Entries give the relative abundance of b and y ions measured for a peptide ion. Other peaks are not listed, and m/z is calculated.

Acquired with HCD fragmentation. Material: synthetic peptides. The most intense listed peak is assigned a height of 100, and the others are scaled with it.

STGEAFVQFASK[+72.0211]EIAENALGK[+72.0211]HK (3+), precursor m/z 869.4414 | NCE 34
147.113/13 y1
189.087/32 b2
246.108/11 b3
284.172/31 y2
375.151/14 b4
446.188/14 b5
484.288/12 y3
520.280/5 y9^2
541.309/55 y4
593.257/8 b6
654.393/27 y5
692.325/4 b7
725.430/19 y6
741.402/7 y12^2
784.918/12 y13^2
820.436/11 y14^2
839.473/40 y7
893.970/20 y15^2
958.000/12 y16^2
968.516/47 y8
1007.534/19 y17^2
1039.553/100 y9
1081.068/8 y18^2
1116.587/7 y19^2
1152.637/54 y10
1209.619/4 y21^2
1281.680/58 y11
1325.637/4 b12
1481.796/19 y12
1568.828/39 y13
1639.865/26 y14
1786.933/11 y15

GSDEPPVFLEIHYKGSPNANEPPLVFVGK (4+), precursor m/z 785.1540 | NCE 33
145.061/2 b2
147.113/9 y1
204.134/55 y2
303.203/24 y3
450.271/59 y4
549.340/14 y5
557.279/3 b15^3
680.334/2 b19^3
691.377/8 y13^2
759.476/9 y7
761.362/6 b21^3
835.415/2 b15^2
856.529/100 y8
927.457/3 b17^2
942.457/2 b9
985.572/16 y9
998.518/2 y27^3
1027.529/15 y28^3
1077.019/7 b20^2
1099.615/24 y10
1141.540/5 b21^2
1170.652/7 y11
1284.695/3 y12

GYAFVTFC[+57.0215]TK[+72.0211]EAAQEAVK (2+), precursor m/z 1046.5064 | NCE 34
147.113/10 y1
221.092/54 b2
246.181/5 y2
292.129/100 b3
317.218/14 y3
439.198/14 b4
446.261/13 y4
574.320/15 y5
639.314/3 b6
645.357/21 y6
716.394/22 y7
845.436/14 y8
1045.552/12 y9
1146.600/21 y10

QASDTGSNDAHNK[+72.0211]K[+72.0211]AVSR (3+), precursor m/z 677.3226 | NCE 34
175.119/39 y1
200.103/24 b2
262.151/26 y2
287.135/6 b3
361.219/16 y3
402.162/2 b4
432.257/39 y4
473.769/3 y7^2
542.299/40 y8^2
560.231/4 b6
577.817/39 y9^2
632.373/40 y5
635.331/9 y10^2
692.352/25 y11^2
735.868/35 y12^2
764.379/99 y13^2
814.903/78 y14^2
832.489/33 y6
872.416/28 y15^2
884.908/3 b16^2
915.932/71 y16^2
946.532/100 y7
951.451/16 y17^2
1083.591/42 y8
1154.628/19 y9
1269.655/7 y10

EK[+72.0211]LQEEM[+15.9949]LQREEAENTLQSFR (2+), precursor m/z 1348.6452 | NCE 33
175.119/63 y1
330.166/75 b2
409.219/58 y3
865.453/62 y7
1065.532/100 y9
1323.618/69 y11

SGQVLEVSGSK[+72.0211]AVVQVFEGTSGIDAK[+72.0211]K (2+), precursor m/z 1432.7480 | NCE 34
273.119/100 b3
347.229/40 y2
372.188/85 b4
418.266/39 y3
485.272/46 b5
614.314/63 b6
703.398/39 y6
713.383/45 b7
790.430/49 y7
891.478/31 y8
948.500/71 y9
1077.542/31 y10
1224.611/100 y11
1323.679/28 y12
1550.806/34 y14

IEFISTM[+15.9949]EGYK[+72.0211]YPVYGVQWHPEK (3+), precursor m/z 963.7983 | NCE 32
147.113/29 y1
243.134/100 b2
373.208/46 y3
390.202/79 b3
462.240/4 y7^2
490.751/6 y8^2
510.267/27 y4
572.283/6 y9^2
670.343/15 y11^2
691.366/11 b6
696.346/35 y5
751.875/16 y12^2
824.405/13 y6
967.444/3 b8
980.495/29 y8
983.961/6 b16^2
1097.524/3 b18^2
1143.558/37 y9
1190.564/8 b19^2
1242.627/5 y10
1250.596/11 y20^2
1259.093/9 b20^2
1339.679/54 y11
1502.743/11 y12

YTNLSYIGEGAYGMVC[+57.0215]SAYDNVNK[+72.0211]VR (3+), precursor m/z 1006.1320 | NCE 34
175.119/72 y1
265.118/15 b2
274.187/20 y2
379.161/19 b3
474.303/20 y3
492.245/18 b4
579.277/10 b5
588.346/73 y4
687.415/18 y5
801.458/85 y6
916.485/74 y7
1041.489/9 b9
1079.548/100 y8
1150.585/57 y9
1169.547/10 b11
1237.617/74 y10
1389.632/13 b13
1427.163/55 y25^2
1684.778/12 y14